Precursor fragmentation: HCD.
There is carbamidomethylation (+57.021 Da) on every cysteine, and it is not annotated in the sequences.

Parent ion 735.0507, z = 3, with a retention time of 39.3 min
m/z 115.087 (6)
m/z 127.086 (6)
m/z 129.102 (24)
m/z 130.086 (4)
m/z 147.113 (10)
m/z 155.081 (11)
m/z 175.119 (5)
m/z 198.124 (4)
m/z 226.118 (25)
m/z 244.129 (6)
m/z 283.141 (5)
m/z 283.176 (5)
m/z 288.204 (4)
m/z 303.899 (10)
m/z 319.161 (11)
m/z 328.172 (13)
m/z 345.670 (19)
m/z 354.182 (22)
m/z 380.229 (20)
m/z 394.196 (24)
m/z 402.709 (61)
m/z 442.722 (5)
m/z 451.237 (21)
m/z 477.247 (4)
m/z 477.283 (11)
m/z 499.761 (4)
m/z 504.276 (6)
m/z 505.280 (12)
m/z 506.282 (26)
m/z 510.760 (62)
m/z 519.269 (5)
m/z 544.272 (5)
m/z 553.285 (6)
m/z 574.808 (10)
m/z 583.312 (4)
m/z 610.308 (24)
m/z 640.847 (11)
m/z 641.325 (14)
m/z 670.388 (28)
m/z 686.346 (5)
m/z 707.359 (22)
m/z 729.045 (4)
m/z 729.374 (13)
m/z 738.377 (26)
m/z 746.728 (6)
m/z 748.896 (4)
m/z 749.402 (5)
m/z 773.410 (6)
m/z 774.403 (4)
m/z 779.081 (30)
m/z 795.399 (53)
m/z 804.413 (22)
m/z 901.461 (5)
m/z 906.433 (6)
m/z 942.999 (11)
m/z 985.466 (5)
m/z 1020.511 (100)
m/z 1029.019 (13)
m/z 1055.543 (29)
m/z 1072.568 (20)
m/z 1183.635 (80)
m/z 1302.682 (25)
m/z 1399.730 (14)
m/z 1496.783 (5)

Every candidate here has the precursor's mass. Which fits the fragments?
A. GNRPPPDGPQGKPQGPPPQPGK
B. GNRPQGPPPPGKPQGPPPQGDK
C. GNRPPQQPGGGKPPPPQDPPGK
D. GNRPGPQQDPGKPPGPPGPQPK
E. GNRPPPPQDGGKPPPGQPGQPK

GNRPQGPPPPGKPQGPPPQGDK, candidate B. The number of matched b and y ions is 3 for A, 28 for B, 5 for C, 7 for D and 3 for E.

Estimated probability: 99%
Matched peaks: {"y1": 147.113, "y3": 319.161, "y5": 544.272, "y6": 641.325, "y7": 738.377, "y8": 795.399, "y10": 1020.511, "y10++": 510.760, "y11++": 574.808, "y13": 1302.682, "y14": 1399.730, "y15": 1496.783, "y15++": 748.896, "b3": 328.172, "b5": 553.285, "b6": 610.308, "b7": 707.359, "b7++": 354.182, "b8": 804.413, "b8++": 402.709, "b9": 901.461, "b9++": 451.237, "b10++": 499.761, "b11": 1055.543, "b12": 1183.635, "b13++": 640.847, "b19++": 942.999, "b21++": 1029.019, "y1-H2O": 129.102, "y1-NH3": 130.086, "y2-H2O": 244.129, "y9-NH3": 906.433, "b7-NH3++": 345.670, "b8-NH3++": 394.196, "b9-NH3++": 442.722, "b11-H2O++": 519.269, "b12-H2O++": 583.312, "precursor-H2O+++": 729.045, "precursor-NH3+++": 729.374, "GP-CO internal": 127.086, "GP internal": 155.081, "PQ-CO internal": 198.124, "PQ internal": 226.118, "PQG internal": 283.141, "PGK internal": 283.176, "PPGK internal": 380.229, "PQGPP internal": 477.247, "PPPGK internal": 477.283, "y15++ isotope": 749.402}